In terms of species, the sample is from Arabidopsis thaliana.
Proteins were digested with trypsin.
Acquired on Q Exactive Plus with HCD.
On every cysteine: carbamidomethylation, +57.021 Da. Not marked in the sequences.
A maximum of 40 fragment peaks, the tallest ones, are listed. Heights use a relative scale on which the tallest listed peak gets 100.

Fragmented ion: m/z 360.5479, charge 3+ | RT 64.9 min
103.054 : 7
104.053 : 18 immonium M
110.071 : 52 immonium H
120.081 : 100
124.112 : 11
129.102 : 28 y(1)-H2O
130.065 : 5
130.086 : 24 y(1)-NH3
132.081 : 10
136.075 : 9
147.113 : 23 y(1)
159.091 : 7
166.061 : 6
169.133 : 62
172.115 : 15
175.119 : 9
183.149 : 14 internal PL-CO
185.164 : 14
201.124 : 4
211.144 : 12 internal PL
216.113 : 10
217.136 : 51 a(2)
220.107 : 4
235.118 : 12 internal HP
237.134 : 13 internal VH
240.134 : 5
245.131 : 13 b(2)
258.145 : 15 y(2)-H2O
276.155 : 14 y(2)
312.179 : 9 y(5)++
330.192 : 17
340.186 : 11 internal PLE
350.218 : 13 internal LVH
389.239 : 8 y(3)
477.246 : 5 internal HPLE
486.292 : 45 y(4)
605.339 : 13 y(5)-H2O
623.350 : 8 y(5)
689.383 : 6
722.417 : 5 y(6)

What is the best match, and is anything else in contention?
LMLVHPLEK
Match probability: 0.99

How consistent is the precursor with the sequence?
Error in ppm: +0.9 (calculated m/z 360.5476).

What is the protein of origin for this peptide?
Expressed protein (At2g44640, O80503), residues 169 to 177; number of other genes with the same peptide: 1.

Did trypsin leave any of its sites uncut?
It has none.

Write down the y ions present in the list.
y1, y2, y3, y4, y5 and y6.